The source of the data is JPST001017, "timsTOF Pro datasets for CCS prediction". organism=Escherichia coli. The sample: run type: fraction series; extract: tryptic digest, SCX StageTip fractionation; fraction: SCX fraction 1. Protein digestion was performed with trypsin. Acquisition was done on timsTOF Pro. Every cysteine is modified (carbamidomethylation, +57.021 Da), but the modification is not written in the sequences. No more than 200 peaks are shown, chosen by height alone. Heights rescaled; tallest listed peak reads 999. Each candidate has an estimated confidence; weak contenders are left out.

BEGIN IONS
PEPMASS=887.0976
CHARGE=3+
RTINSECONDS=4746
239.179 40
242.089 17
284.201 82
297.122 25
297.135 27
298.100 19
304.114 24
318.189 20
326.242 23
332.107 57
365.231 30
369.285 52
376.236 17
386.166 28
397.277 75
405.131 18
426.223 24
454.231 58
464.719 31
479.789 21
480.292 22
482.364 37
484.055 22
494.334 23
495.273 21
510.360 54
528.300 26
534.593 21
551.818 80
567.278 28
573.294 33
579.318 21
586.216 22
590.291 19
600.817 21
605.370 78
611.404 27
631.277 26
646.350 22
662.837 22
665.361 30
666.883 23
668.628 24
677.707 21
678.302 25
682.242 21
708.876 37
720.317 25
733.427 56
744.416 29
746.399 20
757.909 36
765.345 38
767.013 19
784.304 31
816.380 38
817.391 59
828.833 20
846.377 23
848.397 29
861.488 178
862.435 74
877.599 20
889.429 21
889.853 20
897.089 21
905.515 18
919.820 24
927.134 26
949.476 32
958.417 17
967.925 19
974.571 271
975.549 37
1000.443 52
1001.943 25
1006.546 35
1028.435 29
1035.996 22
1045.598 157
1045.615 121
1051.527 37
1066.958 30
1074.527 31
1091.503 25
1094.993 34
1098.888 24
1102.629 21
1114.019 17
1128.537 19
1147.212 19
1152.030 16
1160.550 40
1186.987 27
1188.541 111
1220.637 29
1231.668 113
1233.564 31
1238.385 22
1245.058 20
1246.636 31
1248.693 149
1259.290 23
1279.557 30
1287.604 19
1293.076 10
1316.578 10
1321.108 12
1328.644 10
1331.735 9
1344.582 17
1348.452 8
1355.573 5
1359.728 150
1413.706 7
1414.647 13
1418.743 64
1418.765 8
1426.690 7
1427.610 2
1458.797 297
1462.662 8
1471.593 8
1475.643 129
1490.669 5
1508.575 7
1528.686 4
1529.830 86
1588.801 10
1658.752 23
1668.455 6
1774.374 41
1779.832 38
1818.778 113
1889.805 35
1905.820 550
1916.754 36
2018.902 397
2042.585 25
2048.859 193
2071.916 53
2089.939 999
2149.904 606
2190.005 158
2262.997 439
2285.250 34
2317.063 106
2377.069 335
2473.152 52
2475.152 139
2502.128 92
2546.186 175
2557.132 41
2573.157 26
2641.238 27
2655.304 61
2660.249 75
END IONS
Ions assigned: 579.318 = y4+, 862.435 = y7+ +PAD, 949.476 = y8+ +S, 1528.686 = y13+, 2048.859 = y17+, 2149.904 = y18+ +T, 2262.997 = y19+ +I, 1188.541 = y20++ +L, 2475.152 = y21+ +V, 2546.186 = y22+ +A, 284.201 = b3+ +IAV, 397.277 = b4+ +L, 510.360 = b5+ +I, 611.404 = b6+ +T, 1246.636 = b11+, 1462.662 = b13+ +SE, 590.291 = y10-H2O++, 958.417 = y16-H2O++, 1066.958 = y18-NH3++, 1779.832 = b16-H2O+, 369.285 = a4+, 482.364 = a5+, 326.242 = int. VLI, 332.107 = int. EDS
Top hit: IAVLITDEFEDSEFTSPADEFRK
Confidence in the match: 0.90
Mods: none | Mass error: +0.3 ppm | Explained intensity: 24% | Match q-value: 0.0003 | Protein: Protein/nucleic acid deglycase 2 (yhbO, P45470) | Organism: Escherichia coli | Order not fixed by the main ion series: D7-E10, S12-E13, F14-T15, P17-D19, E20-K23